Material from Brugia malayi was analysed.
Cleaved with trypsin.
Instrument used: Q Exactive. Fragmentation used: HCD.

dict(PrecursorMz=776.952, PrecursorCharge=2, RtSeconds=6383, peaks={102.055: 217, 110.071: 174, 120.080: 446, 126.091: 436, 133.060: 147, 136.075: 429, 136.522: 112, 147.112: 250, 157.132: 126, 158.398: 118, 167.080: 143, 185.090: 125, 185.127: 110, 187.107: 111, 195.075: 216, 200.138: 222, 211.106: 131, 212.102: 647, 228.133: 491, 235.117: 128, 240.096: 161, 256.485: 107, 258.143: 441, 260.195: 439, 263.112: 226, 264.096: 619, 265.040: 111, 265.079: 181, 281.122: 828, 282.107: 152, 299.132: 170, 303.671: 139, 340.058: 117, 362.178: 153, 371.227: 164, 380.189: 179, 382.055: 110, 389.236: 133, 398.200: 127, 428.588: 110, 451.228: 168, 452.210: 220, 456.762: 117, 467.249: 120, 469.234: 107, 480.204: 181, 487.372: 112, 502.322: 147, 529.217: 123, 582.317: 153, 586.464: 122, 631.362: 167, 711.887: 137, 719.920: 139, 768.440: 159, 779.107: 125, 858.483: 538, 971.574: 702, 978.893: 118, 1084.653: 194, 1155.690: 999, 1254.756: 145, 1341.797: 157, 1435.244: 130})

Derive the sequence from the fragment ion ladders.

Precursor (2+) at m/z 776.952: neutral mass 1551.889 Da.

y fragments, read from the C-terminus, starting with one water and one proton (19.018):
y1 147.112: +128.094 = K
y2 260.195: +113.083 = L/I
y3 389.236: +129.041 = E
y4 502.322: +113.086 = L/I
y5 631.362: +129.040 = E
y7 858.483: +227.121 = perhaps A + R, or L/I + N, or Q + V (order unknown)
y8 971.574: +113.091 = L/I
y9 1084.653: +113.079 = L/I
y10 1155.690: +71.037 = A
y11 1254.756: +99.066 = V
y12 1341.797: +87.041 = S
Last y ion to MH+: 211.10 = perhaps N + P (order unknown)

b ladder, starting at 1.007 for a proton, read from the N-terminus:
b2 212.102: +211.095 = perhaps N + P (order unknown)
b3 299.132: +87.030 = S
b4 398.200: +99.068 = V
b5 469.234: +71.034 = A
b6 582.317: +113.083 = L/I

These singly charged ions give only part of the sequence: <gap 211.095>SVALL<gap 227.121>ELELK. I and L are not distinguished.

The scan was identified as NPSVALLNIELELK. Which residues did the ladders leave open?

211.095 Da is NP, whose residues add up to 211.096.
227.121 Da is NI, whose residues add up to 227.127.
Peptide mass: 1551.887 Da (calculated).

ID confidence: firm
Peaks accounted for:
102.055 → imm. E
147.112 → y_1
157.132 → int AL-CO
167.080 → int PS-H2O
185.090 → int PS
185.127 → int AL
187.107 → int SV
195.075 → b_2-NH3
200.138 → int LN-CO
212.102 → b_2
228.133 → int LN
258.143 → int SVA
260.195 → y_2
281.122 → b_3-H2O
282.107 → b_3-NH3
299.132 → b_3
371.227 → y_3-H2O
380.189 → b_4-H2O
389.236 → y_3
398.200 → b_4
451.228 → b_5-H2O
452.210 → b_5-NH3
469.234 → b_5
502.322 → y_4
582.317 → b_6
631.362 → y_5
719.920 → y_13++
768.440 → parent-NH3++
858.483 → y_7
971.574 → y_8
1084.653 → y_9
1155.690 → y_10
1254.756 → y_11
1341.797 → y_12